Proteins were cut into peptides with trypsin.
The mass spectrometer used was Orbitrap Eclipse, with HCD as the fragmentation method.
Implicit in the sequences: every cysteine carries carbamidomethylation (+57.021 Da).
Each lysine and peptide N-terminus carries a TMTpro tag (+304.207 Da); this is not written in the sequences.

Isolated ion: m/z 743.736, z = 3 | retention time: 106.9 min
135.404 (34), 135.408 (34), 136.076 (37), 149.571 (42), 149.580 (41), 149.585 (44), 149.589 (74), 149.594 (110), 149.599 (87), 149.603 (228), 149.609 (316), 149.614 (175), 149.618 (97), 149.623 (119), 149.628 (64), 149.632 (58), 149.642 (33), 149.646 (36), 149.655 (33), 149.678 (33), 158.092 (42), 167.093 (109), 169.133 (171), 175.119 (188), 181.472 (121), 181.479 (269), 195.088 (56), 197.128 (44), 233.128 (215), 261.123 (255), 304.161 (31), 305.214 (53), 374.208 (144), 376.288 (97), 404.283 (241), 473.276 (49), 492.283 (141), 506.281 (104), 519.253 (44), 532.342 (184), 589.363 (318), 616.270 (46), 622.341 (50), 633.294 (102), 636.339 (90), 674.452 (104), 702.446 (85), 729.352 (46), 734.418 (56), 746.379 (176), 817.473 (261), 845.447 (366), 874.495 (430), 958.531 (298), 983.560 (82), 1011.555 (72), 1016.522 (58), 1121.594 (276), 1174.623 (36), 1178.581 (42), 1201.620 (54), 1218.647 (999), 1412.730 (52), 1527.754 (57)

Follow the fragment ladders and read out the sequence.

The precursor's neutral mass is 2228.186 Da, given m/z 743.736 and charge 3+.

y ladder, starting at 19.018 for water plus a proton, read from the C-terminus:
y1 175.119: +156.101 = R
y2 304.161: +129.042 = E
y4 519.253: +215.092 = possibly N + T, or Q + S (order not shown)
y5 633.294: +114.041 = N
y6 746.379: +113.085 = L/I
y7 845.447: +99.068 = V
y8 958.531: +113.084 = L/I
y9 1121.594: +163.063 = Y
y10 1218.647: +97.053 = P
y12 1412.730: +194.083 = possibly G + H (order not shown)
y13 1527.754: +115.024 = D
Subtract the last y ion from the whole peptide (MH+): 701.44 = a stretch that the mass alone does not identify

b ladder as read from the N-terminus, with a proton (1.007) as the base:
b1 404.283: +403.276 = V with the terminal +304.21
b2 532.342: +128.059 = Q
b3 589.363: +57.021 = G
b4 702.446: +113.083 = L/I
b5 817.473: +115.027 = D
b6 874.495: +57.022 = G
b7 1011.555: +137.060 = H

Combined: VQGLDGHPYLVLN[215.092]ER. These steps give only the mass of each gap. L is written for L/I.

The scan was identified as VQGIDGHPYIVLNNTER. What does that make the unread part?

NT accounts for the 215.092 gap (calc. 215.091).
Calculated mass 2228.187 Da; observed 2228.186 Da.

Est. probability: 0.99
Annotation: y1 +R (175.119); y2 +E (304.161); y4 +NT (519.253); y5 +N (633.294); y6 +L (746.379); y7 +V (845.447); y8 +I (958.531); y9 +Y (1121.594); y10 +P (1218.647); y12 +GH (1412.730); y13 +D (1527.754); b1 +V (404.283); b2 +Q (532.342); b3 +G (589.363); b4 +I (702.446); b5 +D (817.473); b6 +G (874.495); b7 +H (1011.555); b7(2+) (506.281); b9(2+) +PY (636.339); y1-17 (158.092); y5-17 (616.270); y6-17 (729.352); y10-17 (1201.620); a1 (376.288); a4 (674.452); a7 (983.560); internal GH-28 (167.093); internal GH (195.088); internal PY-28 (233.128); internal PY (261.123); internal PYI (374.208); internal PYIV (473.276); imm Y (136.076); tag ion (305.214)